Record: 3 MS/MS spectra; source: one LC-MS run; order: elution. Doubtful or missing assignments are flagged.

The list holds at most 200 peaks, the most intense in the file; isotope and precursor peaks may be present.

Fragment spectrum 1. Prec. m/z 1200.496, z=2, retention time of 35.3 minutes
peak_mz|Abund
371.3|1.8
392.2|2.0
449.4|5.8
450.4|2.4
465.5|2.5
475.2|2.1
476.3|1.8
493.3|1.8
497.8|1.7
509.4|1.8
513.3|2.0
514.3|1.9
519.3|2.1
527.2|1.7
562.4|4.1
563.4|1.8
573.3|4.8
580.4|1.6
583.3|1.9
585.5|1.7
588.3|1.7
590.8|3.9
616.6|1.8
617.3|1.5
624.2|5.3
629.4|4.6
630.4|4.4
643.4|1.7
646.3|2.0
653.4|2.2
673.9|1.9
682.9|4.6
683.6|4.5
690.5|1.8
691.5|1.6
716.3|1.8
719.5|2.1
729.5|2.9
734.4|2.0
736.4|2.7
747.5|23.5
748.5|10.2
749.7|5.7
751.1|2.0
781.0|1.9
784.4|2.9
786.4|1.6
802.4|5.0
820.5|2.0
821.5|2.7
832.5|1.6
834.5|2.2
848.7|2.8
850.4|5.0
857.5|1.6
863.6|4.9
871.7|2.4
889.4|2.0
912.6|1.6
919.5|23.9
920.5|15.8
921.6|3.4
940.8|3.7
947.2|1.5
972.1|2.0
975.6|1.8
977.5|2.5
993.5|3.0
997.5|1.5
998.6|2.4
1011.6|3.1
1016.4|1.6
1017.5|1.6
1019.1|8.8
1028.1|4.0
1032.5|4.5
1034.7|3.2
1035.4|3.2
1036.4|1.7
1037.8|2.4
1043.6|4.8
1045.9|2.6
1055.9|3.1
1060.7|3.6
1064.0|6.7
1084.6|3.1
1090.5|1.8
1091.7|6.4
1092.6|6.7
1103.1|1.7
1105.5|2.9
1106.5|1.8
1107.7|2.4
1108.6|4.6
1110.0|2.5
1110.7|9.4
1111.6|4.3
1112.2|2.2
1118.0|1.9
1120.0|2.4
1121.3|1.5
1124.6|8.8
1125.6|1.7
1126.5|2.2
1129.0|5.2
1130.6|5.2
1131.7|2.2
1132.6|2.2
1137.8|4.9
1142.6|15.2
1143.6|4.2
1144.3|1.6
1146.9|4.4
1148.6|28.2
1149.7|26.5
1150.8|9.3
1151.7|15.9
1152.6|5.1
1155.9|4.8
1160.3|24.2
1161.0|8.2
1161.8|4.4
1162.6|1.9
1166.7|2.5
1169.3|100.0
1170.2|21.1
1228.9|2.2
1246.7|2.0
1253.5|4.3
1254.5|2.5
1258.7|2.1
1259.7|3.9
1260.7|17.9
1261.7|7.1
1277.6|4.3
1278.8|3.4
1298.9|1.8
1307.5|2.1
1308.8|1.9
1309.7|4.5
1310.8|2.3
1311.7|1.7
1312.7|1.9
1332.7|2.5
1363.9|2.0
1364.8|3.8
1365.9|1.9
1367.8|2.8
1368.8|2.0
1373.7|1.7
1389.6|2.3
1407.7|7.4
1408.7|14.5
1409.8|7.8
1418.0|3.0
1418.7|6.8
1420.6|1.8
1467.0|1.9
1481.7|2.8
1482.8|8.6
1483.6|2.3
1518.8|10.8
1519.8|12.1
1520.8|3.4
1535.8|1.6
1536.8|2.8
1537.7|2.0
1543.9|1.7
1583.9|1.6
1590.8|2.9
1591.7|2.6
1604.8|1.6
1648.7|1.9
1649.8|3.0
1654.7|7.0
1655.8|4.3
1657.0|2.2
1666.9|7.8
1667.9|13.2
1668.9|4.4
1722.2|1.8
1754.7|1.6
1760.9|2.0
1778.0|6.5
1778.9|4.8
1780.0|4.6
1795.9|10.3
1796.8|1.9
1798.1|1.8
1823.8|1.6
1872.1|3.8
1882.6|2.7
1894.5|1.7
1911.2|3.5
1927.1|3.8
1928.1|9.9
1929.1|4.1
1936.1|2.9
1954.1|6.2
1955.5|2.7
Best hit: MQAQM(ox)QMQMQGGDGDGGALGHHV, probability 0.50; M(ox)QAQMQMQMQGGDGDGGALGHHV, probability 0.30; MQAQMQM(ox)QMQGGDGDGGALGHHV, probability 0.15
Observed mass: 2398.977 Da
Interpreted peaks, assuming the first:
392.2  y_3
449.4  y_4
450.4  y_4 M+1
562.4  y_5
563.4  y_5 M+1
729.5  y_8-H2O
747.5  y_8
748.5  y_8 M+1
919.5  y_10
920.5  y_10 M+1
993.5  b_8
1034.7  y_11
1091.7  y_12
1124.6  b_9
1125.6  b_9 M+1
1130.6  y_13-H2O
1131.7  y_13-H2O M+1
1148.6  y_13
1258.7  y_14-H2O
1309.7  b_11
1310.8  b_11 M+1
1389.6  y_15-H2O
1407.7  y_15
1481.7  b_13
1518.8  y_16-NH3
1519.8  y_16-NH3 M+1
1666.9  y_17

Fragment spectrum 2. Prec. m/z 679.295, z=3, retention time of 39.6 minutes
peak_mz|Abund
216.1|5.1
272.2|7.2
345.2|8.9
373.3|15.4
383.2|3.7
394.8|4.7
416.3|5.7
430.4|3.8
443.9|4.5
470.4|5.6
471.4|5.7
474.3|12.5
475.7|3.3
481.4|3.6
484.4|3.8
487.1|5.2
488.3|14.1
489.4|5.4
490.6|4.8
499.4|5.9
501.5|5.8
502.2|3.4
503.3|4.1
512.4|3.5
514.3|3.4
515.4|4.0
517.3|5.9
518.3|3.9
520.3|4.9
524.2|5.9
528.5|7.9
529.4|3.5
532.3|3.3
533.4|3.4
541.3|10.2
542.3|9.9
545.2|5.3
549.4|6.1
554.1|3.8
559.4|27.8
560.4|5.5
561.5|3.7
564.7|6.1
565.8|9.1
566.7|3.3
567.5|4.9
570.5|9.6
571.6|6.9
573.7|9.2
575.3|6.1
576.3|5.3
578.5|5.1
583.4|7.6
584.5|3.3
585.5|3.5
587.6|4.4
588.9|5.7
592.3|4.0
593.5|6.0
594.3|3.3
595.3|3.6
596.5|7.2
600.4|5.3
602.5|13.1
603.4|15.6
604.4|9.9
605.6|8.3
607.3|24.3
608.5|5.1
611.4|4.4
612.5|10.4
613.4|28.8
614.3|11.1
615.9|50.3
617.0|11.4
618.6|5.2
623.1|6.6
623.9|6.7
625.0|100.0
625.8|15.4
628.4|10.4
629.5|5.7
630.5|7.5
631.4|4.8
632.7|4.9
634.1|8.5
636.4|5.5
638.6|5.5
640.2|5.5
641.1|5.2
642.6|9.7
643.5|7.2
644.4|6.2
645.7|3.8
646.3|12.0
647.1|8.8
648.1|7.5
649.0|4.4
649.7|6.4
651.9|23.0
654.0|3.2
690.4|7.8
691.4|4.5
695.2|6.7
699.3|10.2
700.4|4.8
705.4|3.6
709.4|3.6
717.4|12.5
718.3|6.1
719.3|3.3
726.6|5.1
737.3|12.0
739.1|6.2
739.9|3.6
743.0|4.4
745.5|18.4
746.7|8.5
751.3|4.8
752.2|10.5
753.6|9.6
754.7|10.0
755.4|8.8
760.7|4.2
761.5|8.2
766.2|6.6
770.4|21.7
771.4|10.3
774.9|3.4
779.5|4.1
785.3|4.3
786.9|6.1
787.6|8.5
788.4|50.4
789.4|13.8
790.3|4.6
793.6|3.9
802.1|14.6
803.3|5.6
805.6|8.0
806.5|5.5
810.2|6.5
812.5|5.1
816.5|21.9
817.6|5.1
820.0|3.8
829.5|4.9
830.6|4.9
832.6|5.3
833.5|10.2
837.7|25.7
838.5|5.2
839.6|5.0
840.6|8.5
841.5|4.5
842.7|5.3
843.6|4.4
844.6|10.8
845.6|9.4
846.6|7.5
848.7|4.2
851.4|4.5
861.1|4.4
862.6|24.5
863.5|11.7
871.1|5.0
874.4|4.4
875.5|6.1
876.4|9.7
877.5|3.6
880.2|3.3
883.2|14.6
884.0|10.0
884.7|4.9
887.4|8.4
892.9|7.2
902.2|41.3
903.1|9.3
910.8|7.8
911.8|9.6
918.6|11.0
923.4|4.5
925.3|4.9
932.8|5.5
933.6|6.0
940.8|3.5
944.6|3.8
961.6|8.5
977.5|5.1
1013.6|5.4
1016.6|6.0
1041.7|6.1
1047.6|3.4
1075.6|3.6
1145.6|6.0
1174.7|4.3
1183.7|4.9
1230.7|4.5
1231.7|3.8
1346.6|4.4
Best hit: SQEATEAAPSCVGDMADTPR, probability 0.90
Observed mass: 2034.863 Da
Interpreted peaks:
272.2  y_2
345.2  b_3
373.3  y_3
416.3  b_4
488.3  y_4
517.3  b_5
541.3  y_5-H2O
559.4  y_5
560.4  y_5 M+1
607.3  b_13-H2O(2+)
615.9  y_12-H2O(2+) or b_13(2+)
625.0  y_12(2+)
628.4  b_6-H2O
629.5  b_6-H2O M+1
646.3  b_6
690.4  y_6
691.4  y_6 M+1
717.4  b_7
718.3  b_7 M+1
770.4  b_8-H2O
788.4  b_8
789.4  b_8 M+1
802.1  y_16-H2O(2+)
862.6  y_8
863.5  y_8 M+1
883.2  b_18(2+)
902.2  y_18-H2O(2+)
961.6  y_9
1075.6  b_11
1174.7  b_12
1346.6  b_14

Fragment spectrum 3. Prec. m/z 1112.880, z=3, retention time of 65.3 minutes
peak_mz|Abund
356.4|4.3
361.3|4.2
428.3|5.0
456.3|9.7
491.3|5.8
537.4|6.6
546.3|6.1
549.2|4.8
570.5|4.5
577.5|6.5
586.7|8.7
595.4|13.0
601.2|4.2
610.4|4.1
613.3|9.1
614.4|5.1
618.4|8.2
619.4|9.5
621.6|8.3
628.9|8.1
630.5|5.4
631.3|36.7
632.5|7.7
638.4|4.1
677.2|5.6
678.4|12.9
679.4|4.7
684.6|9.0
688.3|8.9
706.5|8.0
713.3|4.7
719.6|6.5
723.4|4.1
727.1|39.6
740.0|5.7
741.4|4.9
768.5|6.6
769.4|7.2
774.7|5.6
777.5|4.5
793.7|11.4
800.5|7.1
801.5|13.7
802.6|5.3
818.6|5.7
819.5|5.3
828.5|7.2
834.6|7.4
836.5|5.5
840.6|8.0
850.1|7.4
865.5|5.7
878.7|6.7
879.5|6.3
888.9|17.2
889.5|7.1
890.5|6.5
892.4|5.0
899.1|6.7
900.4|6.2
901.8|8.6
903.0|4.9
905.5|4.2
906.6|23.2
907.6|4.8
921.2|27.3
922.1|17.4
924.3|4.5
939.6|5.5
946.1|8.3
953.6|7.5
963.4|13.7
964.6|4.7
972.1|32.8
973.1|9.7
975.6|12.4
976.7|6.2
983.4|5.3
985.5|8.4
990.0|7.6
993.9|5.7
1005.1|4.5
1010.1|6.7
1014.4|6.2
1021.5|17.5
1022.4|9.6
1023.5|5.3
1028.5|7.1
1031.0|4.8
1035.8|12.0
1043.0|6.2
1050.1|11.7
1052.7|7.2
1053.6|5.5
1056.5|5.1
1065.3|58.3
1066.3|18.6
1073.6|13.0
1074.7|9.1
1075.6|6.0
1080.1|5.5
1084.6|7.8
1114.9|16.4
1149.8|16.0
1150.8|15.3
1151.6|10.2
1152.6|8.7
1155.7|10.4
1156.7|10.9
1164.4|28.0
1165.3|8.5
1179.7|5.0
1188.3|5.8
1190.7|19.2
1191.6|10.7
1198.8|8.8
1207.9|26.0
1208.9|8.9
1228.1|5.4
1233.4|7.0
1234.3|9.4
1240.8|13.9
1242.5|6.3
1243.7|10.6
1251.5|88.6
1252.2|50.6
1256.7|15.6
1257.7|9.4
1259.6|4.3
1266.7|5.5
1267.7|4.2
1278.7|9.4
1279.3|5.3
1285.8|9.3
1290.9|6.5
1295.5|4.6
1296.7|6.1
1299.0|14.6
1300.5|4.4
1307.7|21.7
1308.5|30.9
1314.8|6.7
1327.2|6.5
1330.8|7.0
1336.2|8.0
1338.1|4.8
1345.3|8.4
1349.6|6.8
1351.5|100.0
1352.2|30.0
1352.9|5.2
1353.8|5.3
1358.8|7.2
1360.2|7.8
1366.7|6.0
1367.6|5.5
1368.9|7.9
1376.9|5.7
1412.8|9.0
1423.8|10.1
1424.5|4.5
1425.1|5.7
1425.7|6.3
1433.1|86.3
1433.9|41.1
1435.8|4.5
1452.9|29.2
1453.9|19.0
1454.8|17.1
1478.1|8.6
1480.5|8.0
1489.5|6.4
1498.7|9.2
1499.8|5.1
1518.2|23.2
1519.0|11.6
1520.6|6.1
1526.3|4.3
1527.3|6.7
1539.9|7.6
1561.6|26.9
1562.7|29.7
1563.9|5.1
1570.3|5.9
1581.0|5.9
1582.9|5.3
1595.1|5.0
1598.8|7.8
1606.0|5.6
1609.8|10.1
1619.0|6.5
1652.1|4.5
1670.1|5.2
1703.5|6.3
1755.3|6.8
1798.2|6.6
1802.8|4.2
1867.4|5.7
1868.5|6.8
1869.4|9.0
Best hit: QSSGLYSLSSVVSVTSSSQPVTCNVAHPATNTK, probability 0.90
Observed mass: 3335.618 Da
Interpreted peaks:
456.3  b_5-NH3
613.3  y_6-H2O
628.9  y_12(2+)
631.3  y_6
632.5  y_6 M+1
678.4  y_13(2+)
723.4  b_7
727.1  y_14(2+)
768.5  y_7
836.5  b_8
972.1  y_19(2+)
1021.5  y_20(2+)
1052.7  y_10
1053.6  y_10 M+1
1065.3  y_21(2+)
1155.7  y_11 or y_23-NH3(2+)
1164.4  y_23(2+)
1190.7  b_12-H2O
1191.6  b_12-H2O M+1
1207.9  y_24(2+)
1240.8  b_25-H2O(2+)
1251.5  y_25(2+)
1256.7  y_12
1257.7  y_12 M+1
1278.7  b_13-NH3
1295.5  b_13
1307.7  y_26(2+)
1351.5  y_27(2+)
1433.1  y_28(2+)
1452.9  y_14
1453.9  y_14 M+1
1518.2  y_30(2+)
1561.6  y_31(2+)
1562.7  y_15-H2O
1582.9  b_16

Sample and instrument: The sample was sourced from Homo sapiens. Experimental condition: material: cancer cells. The protease here was trypsin. Instrument: LTQ Orbitrap Velos, CID. Fragment tolerance: 0.5 m/z.